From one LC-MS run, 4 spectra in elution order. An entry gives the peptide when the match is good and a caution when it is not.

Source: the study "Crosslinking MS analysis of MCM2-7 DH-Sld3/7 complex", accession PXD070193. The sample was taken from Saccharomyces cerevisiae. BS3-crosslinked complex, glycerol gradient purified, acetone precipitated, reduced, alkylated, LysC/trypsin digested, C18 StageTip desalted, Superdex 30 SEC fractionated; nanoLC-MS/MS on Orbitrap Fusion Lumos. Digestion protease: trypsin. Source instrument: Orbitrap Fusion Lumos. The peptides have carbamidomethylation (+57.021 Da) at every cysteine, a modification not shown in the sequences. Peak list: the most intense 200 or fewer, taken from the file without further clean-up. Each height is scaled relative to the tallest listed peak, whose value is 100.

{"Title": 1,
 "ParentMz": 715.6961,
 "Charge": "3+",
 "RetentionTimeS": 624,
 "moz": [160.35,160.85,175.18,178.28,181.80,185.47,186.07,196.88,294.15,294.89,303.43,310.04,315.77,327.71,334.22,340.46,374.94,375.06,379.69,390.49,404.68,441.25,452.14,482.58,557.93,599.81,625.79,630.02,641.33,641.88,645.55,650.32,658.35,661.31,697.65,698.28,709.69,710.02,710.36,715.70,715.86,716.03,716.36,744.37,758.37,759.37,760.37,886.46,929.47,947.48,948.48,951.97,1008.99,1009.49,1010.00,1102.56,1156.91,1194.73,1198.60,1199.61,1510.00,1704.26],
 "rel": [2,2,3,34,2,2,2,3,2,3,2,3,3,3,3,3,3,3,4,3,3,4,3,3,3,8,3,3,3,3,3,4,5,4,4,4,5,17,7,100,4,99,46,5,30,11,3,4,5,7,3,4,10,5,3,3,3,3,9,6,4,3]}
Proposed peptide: KNTSNITSTPTNKPPENSSK [0.90]
Modifications: none
Formula: C88H149N27O35
Precursor mass error: -2.1 ppm
Assignments: 661.31 y6; 758.37 y7; 379.69 y7²⁺; 886.46 y8; 1198.60 y11; 599.81 y11²⁺; 650.32 y12²⁺; 744.37 y14²⁺; 951.97 y18²⁺; 1008.99 y19²⁺; 658.35 b6; 947.48 b9; 641.33 b6-NH3; 929.47 b9-H2O; 709.69 precursor-H2O³⁺; 710.02 precursor-NH3³⁺; 715.70 precursor³⁺; 441.25 internal PTNK; 710.36 precursor-NH3³⁺ iso1; 716.03 precursor³⁺ iso1; 716.36 precursor³⁺ iso2; 759.37 y7 iso1; 760.37 y7 iso2; 948.48 b9 iso1; 1009.49 y19²⁺ iso1; 1010.00 y19²⁺ iso2; 1199.61 y11 iso1

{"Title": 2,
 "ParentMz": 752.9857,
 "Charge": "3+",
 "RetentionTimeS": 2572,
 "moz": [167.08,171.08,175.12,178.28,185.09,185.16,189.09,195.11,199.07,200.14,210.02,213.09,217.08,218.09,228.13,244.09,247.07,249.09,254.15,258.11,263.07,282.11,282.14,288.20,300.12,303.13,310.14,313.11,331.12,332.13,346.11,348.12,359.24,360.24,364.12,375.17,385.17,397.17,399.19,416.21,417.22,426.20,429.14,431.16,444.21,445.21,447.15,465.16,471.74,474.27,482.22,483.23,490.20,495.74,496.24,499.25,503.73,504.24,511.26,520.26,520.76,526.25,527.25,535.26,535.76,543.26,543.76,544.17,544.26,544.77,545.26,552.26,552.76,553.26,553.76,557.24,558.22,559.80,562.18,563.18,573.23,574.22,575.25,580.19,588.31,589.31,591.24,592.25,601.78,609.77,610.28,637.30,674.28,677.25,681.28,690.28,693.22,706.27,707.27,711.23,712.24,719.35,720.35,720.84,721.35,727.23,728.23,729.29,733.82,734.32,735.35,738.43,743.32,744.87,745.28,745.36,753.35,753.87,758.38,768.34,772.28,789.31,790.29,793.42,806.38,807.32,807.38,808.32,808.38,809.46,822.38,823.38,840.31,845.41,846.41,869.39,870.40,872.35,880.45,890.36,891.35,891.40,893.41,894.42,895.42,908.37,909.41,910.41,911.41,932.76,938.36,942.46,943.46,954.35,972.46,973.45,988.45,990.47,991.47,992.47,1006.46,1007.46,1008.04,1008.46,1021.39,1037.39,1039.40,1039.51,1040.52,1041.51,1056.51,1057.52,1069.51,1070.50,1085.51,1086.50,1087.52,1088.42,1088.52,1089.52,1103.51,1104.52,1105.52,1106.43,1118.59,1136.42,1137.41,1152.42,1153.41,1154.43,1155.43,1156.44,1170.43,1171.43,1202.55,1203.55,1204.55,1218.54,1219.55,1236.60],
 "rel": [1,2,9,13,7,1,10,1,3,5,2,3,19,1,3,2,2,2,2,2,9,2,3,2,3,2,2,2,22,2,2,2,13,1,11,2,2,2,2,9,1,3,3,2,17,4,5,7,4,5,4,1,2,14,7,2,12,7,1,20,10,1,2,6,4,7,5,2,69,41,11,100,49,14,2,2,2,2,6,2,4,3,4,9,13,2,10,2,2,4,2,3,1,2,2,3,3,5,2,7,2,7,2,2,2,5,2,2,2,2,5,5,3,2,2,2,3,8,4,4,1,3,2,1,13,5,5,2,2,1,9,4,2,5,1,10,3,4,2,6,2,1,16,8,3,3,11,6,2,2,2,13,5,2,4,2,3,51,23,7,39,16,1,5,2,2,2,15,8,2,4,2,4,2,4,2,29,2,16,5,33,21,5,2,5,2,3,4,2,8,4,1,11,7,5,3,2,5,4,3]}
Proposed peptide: SENLM(+15.99)DTTMDPPSSM(+15.99)NDALR [0.50] or SENLM(+15.99)DTTM(+15.99)DPPSSMNDALR [0.45]
Assignments for the leading candidate: 175.12 y1; 288.20 y2; 359.24 y3; 474.27 y4; 588.31 y5; 735.35 y6; 822.38 y7; 909.41 y8; 1006.46 y9; 503.73 y9²⁺; 1103.51 y10; 552.26 y10²⁺; 1218.54 y11; 609.77 y11²⁺; 217.08 b2; 331.12 b3; 444.21 b4; 591.24 b5; 706.27 b6; 807.32 b7; 908.37 b8; 1039.40 b9; 1154.43 b10; 758.38 y7-CH4SO; 845.41 y8-CH4SO; 891.40 y8-H2O; 942.46 y9-CH4SO; 988.45 y9-H2O; 471.74 y9-CH4SO²⁺; 1039.51 y10-CH4SO; 1085.51 y10-H2O; 520.26 y10-CH4SO²⁺; 543.26 y10-H2O²⁺; 199.07 b2-H2O; 313.11 b3-H2O; 426.20 b4-H2O; 527.25 b5-CH4SO; 573.23 b5-H2O; 574.22 b5-NH3; 743.32 b7-CH4SO; 789.31 b7-H2O; 790.29 b7-NH3; 890.36 b8-H2O; 1021.39 b9-H2O; 1136.42 b10-H2O; 1137.41 b10-NH3; 189.09 a2; 303.13 a3; 416.21 a4; 167.08 internal PS-H2O; 185.09 internal PS; 195.11 internal PP; 200.14 internal NL-CO; 213.09 internal DP; 228.13 internal NL; 244.09 internal EN; 247.07 internal MD; 263.07 internal M(+15.99)D; 282.14 internal PPS; 310.14 internal DPP; 346.11 internal M(+15.99)DT-H2O; 348.12 internal TMD; 364.12 internal M(+15.99)DT; 375.17 internal NLM(+15.99); 397.17 internal DPPS; 465.16 internal M(+15.99)DTT; 490.20 internal NLM(+15.99)D; 218.09 b2 iso1; 332.13 b3 iso1; 360.24 y3 iso1; 417.22 a4 iso1; 445.21 b4 iso1; 504.24 y9²⁺ iso1; 520.76 y10-CH4SO²⁺ iso1; 543.76 y10-H2O²⁺ iso1; 552.76 y10²⁺ iso1; 553.26 y10²⁺ iso2; 553.76 y10²⁺ iso3; 589.31 y5 iso1; 592.25 b5 iso1; 610.28 y11²⁺ iso1; 707.27 b6 iso1; 808.32 b7 iso1; 823.38 y7 iso1; 846.41 y8-CH4SO iso1; 891.35 b8-H2O iso1; 910.41 y8 iso1; 911.41 y8 iso2; 943.46 y9-CH4SO iso1; 1007.46 y9 iso1; 1008.46 y9 iso2; 1040.52 y10-CH4SO iso1; 1041.51 y10-CH4SO iso2; 1086.50 y10-H2O iso1; 1104.52 y10 iso1; 1105.52 y10 iso2; 1155.43 b10 iso1; 1156.44 b10 iso2; 1219.55 y11 iso1

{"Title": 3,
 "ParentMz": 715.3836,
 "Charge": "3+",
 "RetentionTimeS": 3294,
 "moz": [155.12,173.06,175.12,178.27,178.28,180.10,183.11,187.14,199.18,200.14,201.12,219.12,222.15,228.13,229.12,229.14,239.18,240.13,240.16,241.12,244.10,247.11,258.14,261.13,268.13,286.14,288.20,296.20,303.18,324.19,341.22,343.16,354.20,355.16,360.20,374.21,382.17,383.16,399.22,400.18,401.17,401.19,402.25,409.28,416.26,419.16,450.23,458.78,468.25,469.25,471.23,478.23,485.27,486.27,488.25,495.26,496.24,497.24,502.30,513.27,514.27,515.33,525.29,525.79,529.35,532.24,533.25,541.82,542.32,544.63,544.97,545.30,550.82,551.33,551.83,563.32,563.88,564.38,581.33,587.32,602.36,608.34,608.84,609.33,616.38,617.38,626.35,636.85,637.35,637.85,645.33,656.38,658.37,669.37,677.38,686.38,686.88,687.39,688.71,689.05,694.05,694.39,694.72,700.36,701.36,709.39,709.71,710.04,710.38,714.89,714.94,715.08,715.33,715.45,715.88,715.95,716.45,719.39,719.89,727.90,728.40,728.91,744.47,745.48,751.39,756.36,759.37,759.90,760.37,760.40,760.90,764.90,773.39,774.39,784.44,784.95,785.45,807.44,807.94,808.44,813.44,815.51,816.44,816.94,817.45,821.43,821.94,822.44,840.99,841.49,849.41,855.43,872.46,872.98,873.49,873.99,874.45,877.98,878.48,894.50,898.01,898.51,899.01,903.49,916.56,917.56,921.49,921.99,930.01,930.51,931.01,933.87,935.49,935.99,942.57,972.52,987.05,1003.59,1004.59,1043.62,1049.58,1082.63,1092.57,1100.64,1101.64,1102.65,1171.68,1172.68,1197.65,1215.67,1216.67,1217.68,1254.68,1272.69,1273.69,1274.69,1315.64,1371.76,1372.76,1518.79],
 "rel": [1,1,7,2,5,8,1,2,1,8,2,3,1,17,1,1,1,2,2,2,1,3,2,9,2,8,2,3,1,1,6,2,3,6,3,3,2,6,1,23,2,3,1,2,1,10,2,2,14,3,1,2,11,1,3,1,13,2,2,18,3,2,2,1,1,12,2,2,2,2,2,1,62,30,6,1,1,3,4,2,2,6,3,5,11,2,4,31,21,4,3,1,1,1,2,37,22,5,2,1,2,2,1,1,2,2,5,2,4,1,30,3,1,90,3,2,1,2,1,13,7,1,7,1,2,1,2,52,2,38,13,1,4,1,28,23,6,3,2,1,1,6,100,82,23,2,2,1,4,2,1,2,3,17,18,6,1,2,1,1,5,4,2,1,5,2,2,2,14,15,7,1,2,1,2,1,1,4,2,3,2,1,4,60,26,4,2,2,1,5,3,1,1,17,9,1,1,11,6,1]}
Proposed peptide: GDINILM(+15.99)VGDPSTAKSQLLR [0.99]
Modifications: oxidation on M7
Formula: C91H158N26O31S
Precursor mass error: -0.8 ppm
Assignments: 175.12 y1; 288.20 y2; 529.35 y4; 616.38 y5; 744.47 y6; 815.51 y7; 916.56 y8; 458.78 y8²⁺; 1003.59 y9; 502.30 y9²⁺; 1100.64 y10; 550.82 y10²⁺; 1215.67 y11; 608.34 y11²⁺; 1272.69 y12; 636.85 y12²⁺; 1371.76 y13; 686.38 y13²⁺; 1518.79 y14; 759.90 y14²⁺; 816.44 y15²⁺; 872.98 y16²⁺; 930.01 y17²⁺; 173.06 b2; 286.14 b3; 400.18 b4; 513.27 b5; 626.35 b6; 773.39 b7; 872.46 b8; 1082.63 y10-H2O; 541.82 y10-H2O²⁺; 1197.65 y11-H2O; 1254.68 y12-H2O; 677.38 y13-H2O²⁺; 727.90 y14-CH4SO²⁺; 751.39 y14-NH3²⁺; 784.44 y15-CH4SO²⁺; 807.44 y15-H2O²⁺; 840.99 y16-CH4SO²⁺; 898.01 y17-CH4SO²⁺; 921.49 y17-NH3²⁺; 268.13 b3-H2O; 382.17 b4-H2O; 383.16 b4-NH3; 495.26 b5-H2O; 496.24 b5-NH3; 609.33 b6-NH3; 756.36 b7-NH3; 855.43 b8-NH3; 258.14 a3; 485.27 a5; 694.05 precursor-CH4SO³⁺; 709.39 precursor-H2O³⁺; 709.71 precursor-NH3³⁺; 200.14 internal AK; 201.12 internal DI-CO; 219.12 internal M(+15.99)V-CO; 228.13 internal IN; 229.12 internal DI; 247.11 internal M(+15.99)V; 261.13 internal LM(+15.99); 341.22 internal INI; 343.16 internal DIN; 360.20 internal LM(+15.99)V; 374.21 internal ILM(+15.99); 401.17 internal DPST; 419.16 internal M(+15.99)VGD; 488.25 internal NILM(+15.99); 229.14 internal IN iso1; 401.19 b4 iso1; 486.27 a5 iso1; 497.24 b5-NH3 iso1; 514.27 b5 iso1; 542.32 y10-H2O²⁺ iso1; 551.33 y10²⁺ iso1; 551.83 y10²⁺ iso2; 608.84 y11²⁺ iso1; 617.38 y5 iso1; 637.35 y12²⁺ iso1; 637.85 y12²⁺ iso2; 686.88 y13²⁺ iso1; 687.39 y13²⁺ iso2; 694.39 precursor-CH4SO³⁺ iso1; 694.72 precursor-CH4SO³⁺ iso2; 710.04 precursor-NH3³⁺ iso1; 710.38 precursor-NH3³⁺ iso2; 728.40 y14-CH4SO²⁺ iso1; 728.91 y14-CH4SO²⁺ iso2; 745.48 y6 iso1; 760.40 y14²⁺ iso1; 760.90 y14²⁺ iso2; 774.39 b7 iso1; 784.95 y15-CH4SO²⁺ iso1; 785.45 y15-CH4SO²⁺ iso2; 807.94 y15-H2O²⁺ iso1; 808.44 y15-H2O²⁺ iso2; 816.94 y15²⁺ iso1; 817.45 y15²⁺ iso2; 841.49 y16-CH4SO²⁺ iso1; 873.49 y16²⁺ iso1; 873.99 y16²⁺ iso2; 898.51 y17-CH4SO²⁺ iso1; 899.01 y17-CH4SO²⁺ iso2; 917.56 y8 iso1; 921.99 y17-NH3²⁺ iso1; 930.51 y17²⁺ iso1; 931.01 y17²⁺ iso2; 1004.59 y9 iso1; 1101.64 y10 iso1; 1102.65 y10 iso2; 1216.67 y11 iso1; 1217.68 y11 iso2; 1273.69 y12 iso1; 1274.69 y12 iso2; 1372.76 y13 iso1

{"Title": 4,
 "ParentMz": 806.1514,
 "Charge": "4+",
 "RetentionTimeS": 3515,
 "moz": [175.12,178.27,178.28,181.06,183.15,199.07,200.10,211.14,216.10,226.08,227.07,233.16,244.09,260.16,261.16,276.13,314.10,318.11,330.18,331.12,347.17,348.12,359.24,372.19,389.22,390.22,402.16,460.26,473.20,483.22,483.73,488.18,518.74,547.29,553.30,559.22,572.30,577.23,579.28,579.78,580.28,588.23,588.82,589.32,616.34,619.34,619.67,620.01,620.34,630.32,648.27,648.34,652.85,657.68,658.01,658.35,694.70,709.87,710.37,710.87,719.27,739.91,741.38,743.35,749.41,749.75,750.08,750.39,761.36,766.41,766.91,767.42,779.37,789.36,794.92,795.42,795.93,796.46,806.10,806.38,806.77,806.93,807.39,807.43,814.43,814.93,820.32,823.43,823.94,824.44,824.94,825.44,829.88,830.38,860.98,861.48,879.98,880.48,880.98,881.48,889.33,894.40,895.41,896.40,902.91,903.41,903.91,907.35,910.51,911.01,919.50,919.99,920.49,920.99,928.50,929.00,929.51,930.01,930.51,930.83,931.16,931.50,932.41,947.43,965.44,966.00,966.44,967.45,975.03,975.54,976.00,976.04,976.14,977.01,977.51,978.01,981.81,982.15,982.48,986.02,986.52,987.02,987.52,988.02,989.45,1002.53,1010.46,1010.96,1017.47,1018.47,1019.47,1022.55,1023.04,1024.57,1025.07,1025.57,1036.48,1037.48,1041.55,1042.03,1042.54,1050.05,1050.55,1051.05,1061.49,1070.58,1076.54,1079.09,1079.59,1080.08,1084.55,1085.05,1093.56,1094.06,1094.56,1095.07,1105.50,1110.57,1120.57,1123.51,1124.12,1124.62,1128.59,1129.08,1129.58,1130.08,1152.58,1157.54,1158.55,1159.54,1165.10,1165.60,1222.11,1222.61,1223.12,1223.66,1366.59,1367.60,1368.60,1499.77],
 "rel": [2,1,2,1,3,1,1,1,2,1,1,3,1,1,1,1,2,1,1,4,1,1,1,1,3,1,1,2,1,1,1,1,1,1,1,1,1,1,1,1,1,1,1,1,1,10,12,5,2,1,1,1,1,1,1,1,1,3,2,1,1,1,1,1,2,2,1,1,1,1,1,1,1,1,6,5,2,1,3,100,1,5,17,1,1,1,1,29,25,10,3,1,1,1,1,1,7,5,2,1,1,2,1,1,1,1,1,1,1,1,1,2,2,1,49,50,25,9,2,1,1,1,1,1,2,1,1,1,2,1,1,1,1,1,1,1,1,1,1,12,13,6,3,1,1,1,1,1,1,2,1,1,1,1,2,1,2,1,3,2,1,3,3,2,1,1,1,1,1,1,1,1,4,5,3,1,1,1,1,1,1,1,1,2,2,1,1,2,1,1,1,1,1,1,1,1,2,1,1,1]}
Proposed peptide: LFQASTMDAASQDPIGGLNQASGTSLSEIRR [0.99]
Modifications: none
Formula: C134H221N41O49S
Precursor mass error: -0.5 ppm
Assignments: 175.12 y1; 553.30 y10²⁺; 588.82 y11²⁺; 652.85 y12²⁺; 709.87 y13²⁺; 766.41 y14²⁺; 794.92 y15²⁺; 823.43 y16²⁺; 879.98 y17²⁺; 928.50 y18²⁺; 619.34 y18³⁺; 986.02 y19²⁺; 657.68 y19³⁺; 1050.05 y20²⁺; 1093.56 y21²⁺; 1129.08 y22²⁺; 1222.11 y24²⁺; 261.16 b2; 389.22 b3; 460.26 b4; 547.29 b5; 648.34 b6; 779.37 b7; 894.40 b8; 965.44 b9; 1036.48 b10; 1123.51 b11; 1366.59 b13; 814.43 y16-H2O²⁺; 814.93 y16-NH3²⁺; 919.50 y18-H2O²⁺; 919.99 y18-NH3²⁺; 977.01 y19-H2O²⁺; 1084.55 y21-H2O²⁺; 1120.57 y22-NH3²⁺; 372.19 b3-NH3; 630.32 b6-H2O; 761.36 b7-H2O; 947.43 b9-H2O; 1018.47 b10-H2O; 1105.50 b11-H2O; 233.16 a2; 620.34 a6; 183.15 internal PI-CO; 200.10 internal QA; 211.14 internal PI; 216.10 internal SQ; 244.09 internal QD; 276.13 internal FQ; 318.11 internal MDA; 331.12 internal SQD; 347.17 internal FQA; 348.12 internal TMD; 402.16 internal ASQD; 390.22 b3 iso1; 589.32 y11²⁺ iso1; 619.67 y18³⁺ iso1; 620.01 y18³⁺ iso2; 658.01 y19³⁺ iso1; 658.35 y19³⁺ iso2; 710.37 y13²⁺ iso1; 710.87 y13²⁺ iso2; 766.91 y14²⁺ iso1; 767.42 y14²⁺ iso2; 795.42 y15²⁺ iso1; 795.93 y15²⁺ iso2; 823.94 y16²⁺ iso1; 824.44 y16²⁺ iso2; 824.94 y16²⁺ iso3; 880.48 y17²⁺ iso1; 880.98 y17²⁺ iso2; 881.48 y17²⁺ iso3; 895.41 b8 iso1; 896.40 b8 iso2; 920.49 y18-NH3²⁺ iso1; 920.99 y18-NH3²⁺ iso2; 929.00 y18²⁺ iso1; 929.51 y18²⁺ iso2; 930.01 y18²⁺ iso3; 966.44 b9 iso1; 967.45 b9 iso2; 977.51 y19-H2O²⁺ iso1; 978.01 y19-H2O²⁺ iso2; 986.52 y19²⁺ iso1; 987.02 y19²⁺ iso2; 987.52 y19²⁺ iso3; 1019.47 b10-H2O iso1; 1037.48 b10 iso1; 1050.55 y20²⁺ iso1; 1051.05 y20²⁺ iso2; 1085.05 y21-H2O²⁺ iso1; 1094.06 y21²⁺ iso1; 1094.56 y21²⁺ iso2; 1095.07 y21²⁺ iso3; 1129.58 y22²⁺ iso1; 1130.08 y22²⁺ iso2; 1222.61 y24²⁺ iso1; 1223.12 y24²⁺ iso2; 1367.60 b13 iso1; 1368.60 b13 iso2